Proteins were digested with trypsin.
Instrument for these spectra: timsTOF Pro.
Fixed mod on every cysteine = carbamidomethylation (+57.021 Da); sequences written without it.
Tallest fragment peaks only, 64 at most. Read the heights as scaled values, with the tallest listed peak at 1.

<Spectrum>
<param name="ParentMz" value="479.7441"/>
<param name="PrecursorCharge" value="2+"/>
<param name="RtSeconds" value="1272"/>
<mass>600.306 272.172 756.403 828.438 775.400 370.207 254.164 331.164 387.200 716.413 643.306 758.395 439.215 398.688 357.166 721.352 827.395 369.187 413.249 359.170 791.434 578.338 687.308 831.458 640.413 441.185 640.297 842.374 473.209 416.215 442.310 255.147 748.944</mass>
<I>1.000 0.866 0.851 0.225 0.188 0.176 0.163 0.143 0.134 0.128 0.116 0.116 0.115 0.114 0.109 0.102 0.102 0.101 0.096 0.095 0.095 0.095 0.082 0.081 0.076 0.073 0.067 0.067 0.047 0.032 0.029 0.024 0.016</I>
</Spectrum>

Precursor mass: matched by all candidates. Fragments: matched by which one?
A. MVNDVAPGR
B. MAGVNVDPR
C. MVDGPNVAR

B
Looking at matched b and y ions, we get 0 for A, 7 for B and 0 for C.

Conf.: 99%
Ions assigned:
255.147: y2-NH3
272.172: y2
359.170: b4
369.187: y3-H2O
370.207: internal GVNV
387.200: y3
473.209: b5
600.306: y5
687.308: b7
756.403: y7